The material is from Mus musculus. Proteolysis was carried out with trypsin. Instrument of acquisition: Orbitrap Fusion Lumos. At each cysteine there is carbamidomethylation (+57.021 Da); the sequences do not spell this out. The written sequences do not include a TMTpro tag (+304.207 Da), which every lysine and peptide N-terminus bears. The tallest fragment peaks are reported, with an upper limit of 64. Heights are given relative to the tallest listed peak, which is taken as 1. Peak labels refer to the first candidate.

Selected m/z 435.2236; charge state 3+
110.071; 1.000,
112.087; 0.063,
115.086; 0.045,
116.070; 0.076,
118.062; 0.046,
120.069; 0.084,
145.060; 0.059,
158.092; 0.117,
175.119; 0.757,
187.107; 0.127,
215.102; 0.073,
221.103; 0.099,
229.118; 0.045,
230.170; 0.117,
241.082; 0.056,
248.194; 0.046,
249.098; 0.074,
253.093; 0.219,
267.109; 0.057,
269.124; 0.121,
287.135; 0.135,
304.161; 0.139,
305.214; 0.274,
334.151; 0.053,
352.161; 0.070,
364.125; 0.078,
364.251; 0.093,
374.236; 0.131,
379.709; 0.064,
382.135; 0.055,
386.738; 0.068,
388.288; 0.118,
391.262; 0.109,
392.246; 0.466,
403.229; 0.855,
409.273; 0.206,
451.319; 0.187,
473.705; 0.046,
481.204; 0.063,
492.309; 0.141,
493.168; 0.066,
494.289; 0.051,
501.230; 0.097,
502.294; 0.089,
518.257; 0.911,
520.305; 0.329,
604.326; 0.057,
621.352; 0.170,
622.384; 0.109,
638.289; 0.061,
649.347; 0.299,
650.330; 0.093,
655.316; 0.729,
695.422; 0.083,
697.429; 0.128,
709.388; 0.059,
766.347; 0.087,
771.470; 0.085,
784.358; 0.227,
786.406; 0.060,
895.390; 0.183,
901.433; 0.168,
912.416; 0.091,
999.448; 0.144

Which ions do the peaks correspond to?
175.119 -> y1 +R, 304.161 -> y2 +E, 403.229 -> y3 +V, 518.257 -> y4 +D, 655.316 -> y5 +H, 784.358 -> y6 +E, 912.416 -> y7 +Q, 392.246 -> b1 +S, 520.305 -> b2 +Q, 649.347 -> b3 +E, 786.406 -> b4 +H, 901.433 -> b5 +D, 158.092 -> y1-NH3, 287.135 -> y2-NH3, 501.230 -> y4-NH3, 638.289 -> y5-NH3, 766.347 -> y6-H2O, 895.390 -> y7-NH3, 502.294 -> b2-H2O, 364.251 -> a1, 492.309 -> a2, 621.352 -> a3, 187.107 -> DV-CO internal, 215.102 -> DV internal, 229.118 -> VE internal, 249.098 -> EH-H2O internal, 253.093 -> HD internal, 267.109 -> EH internal, 352.161 -> HDV internal, 364.125 -> EHD-H2O internal, 382.135 -> EHD internal, 481.204 -> EHDV internal, 110.071 -> H immonium, 112.087 -> R-NH3 immonium, 305.214 -> whole tag

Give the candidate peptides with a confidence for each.
SQEHDVER
Conf.: 99%

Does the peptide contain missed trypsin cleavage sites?
It has none.

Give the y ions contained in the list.
y1, y2, y3, y4, y5, y6 and y7.

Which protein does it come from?
Histidine-rich carboxyl terminus protein 1 (Hrct1, Q9D6B9), residues 36 to 43.

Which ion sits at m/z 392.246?
For m/z 392.246, the assignment is b1: the first residue (S), charge 1+.